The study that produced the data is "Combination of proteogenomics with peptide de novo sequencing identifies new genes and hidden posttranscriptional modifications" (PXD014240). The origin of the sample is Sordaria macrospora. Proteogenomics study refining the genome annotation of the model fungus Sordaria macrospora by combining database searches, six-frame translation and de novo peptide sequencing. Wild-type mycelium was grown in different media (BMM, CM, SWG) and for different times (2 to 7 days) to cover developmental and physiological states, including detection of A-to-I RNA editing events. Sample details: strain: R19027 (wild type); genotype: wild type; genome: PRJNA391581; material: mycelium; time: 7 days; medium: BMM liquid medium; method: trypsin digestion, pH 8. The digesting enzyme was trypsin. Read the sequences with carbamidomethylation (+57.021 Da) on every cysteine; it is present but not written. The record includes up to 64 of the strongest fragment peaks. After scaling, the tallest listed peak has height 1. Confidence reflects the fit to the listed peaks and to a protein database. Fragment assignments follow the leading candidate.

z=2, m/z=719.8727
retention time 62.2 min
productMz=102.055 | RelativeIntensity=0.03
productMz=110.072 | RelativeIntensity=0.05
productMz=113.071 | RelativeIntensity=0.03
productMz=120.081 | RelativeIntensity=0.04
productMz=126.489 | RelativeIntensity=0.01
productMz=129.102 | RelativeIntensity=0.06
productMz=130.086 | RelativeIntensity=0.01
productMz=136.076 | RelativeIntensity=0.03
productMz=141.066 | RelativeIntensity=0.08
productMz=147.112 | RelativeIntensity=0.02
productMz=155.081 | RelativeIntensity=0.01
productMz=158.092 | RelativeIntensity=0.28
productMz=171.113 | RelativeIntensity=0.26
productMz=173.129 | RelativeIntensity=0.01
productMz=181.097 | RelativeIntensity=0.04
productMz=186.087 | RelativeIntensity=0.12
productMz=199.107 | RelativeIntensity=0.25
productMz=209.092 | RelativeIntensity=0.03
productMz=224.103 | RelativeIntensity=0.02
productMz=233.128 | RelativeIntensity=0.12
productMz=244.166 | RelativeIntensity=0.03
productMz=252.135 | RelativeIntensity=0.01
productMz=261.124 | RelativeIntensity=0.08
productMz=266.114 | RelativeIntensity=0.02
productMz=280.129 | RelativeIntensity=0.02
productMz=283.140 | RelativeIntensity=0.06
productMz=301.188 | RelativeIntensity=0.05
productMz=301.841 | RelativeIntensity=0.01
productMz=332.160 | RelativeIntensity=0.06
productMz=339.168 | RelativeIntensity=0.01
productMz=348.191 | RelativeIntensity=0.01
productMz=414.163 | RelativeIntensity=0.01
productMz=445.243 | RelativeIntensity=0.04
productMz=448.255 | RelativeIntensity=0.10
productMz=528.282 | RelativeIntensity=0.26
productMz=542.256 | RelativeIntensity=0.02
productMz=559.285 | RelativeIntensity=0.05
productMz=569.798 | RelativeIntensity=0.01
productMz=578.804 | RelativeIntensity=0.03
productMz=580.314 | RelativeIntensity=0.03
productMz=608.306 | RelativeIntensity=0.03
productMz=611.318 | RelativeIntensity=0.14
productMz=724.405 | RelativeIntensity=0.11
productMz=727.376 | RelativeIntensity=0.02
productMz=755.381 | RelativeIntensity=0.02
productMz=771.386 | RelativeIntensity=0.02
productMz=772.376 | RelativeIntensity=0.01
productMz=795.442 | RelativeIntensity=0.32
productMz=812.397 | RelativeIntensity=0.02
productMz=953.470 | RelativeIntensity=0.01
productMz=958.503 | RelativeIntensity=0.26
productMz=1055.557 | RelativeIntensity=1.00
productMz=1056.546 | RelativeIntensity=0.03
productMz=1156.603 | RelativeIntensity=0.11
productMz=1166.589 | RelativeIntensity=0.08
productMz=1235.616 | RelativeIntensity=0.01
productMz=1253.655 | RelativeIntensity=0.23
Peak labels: y(1) (147.112), y(2) (244.166), y(3) (301.188), y(4) (448.255), y(5) (611.318), y(6) (724.405), y(7) (795.442), y(8) (958.503), y(9) (1055.557), y(9)++ (528.282), y(10) (1156.603), y(10)++ (578.804), y(11) (1253.655), b(2) (186.087), b(3) (283.140), y(1)-H2O (129.102), y(1)-NH3 (130.086), y(10)-H2O++ (569.798), b(3)-NH3 (266.114), a(2) (158.092), internal GP (155.081), internal PT-CO (171.113), internal PT-H2O (181.097), internal PT (199.107), internal PY-CO (233.128), internal PY (261.124), internal PYA (332.160), internal YAL (348.191), internal PYAL (445.243), internal PYALY (608.306), internal PYALYF (755.381), immonium F (120.081), immonium Y (136.076)
Peptide matches:
- NAPTPYALYFGPK (high, 99%)
Modifications: none
Formula: C70H99N15O18
Share of listed intensity explained: 87%
Cleavages seen: 11 of 12
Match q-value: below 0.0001
Source protein: CID domain-containing protein (SMACR_02403, A0A8S8ZCS4)
Taxon: Sordaria macrospora
Order taken from the database: N1-A2